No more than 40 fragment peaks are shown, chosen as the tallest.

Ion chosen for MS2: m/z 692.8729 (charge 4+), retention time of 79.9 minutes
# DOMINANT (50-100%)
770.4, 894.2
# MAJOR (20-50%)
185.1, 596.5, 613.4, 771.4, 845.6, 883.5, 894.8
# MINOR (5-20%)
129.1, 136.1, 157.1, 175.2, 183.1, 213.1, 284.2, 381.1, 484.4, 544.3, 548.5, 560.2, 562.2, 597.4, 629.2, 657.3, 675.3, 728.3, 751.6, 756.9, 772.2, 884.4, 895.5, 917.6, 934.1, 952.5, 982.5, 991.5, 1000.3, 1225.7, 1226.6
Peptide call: LPPGEYIIVPSTFEPHKEADFIIR
ID confidence: 0.90
PTMs: none
Molecular formula: C131H198N30O36
Calculated monoisotopic mass: 2767.4585 Da
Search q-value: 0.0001
From protein: Calpain-1 catalytic subunit (capn11.L, Q6PAF2)
Location: 480-503
Protein's organism: Xenopus laevis
Residues the ladder does not order: L1-Y6, S11-T12, F13-E14, P15-H16, K17-D20, F21-I23
Annotation: 175.2 is y1, 548.5 is y4, 991.5 is y8, 1225.7 is y10, 613.4 is y10^2+, 751.6 is y12^2+, 845.6 is y14^2+, 894.2 is y15^2+, 596.5 is y15^3+, 1000.3 is y17^2+, 657.3 is b6, 770.4 is b7, 883.5 is b8, 982.5 is b9, 157.1 is y1-18, 183.1 is a2, 629.2 is a6 or y16^3+, 136.1 is Imm-Y, 771.4 is b7 isotope, 1226.6 is y10 isotope

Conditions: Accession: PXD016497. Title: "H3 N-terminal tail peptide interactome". This one is from Xenopus laevis. The proteins had been digested by trypsin. The fragmentation method was HCD, and the measurements were made on Orbitrap Fusion. Low-resolution MS/MS; allow 0.5 m/z on fragment masses.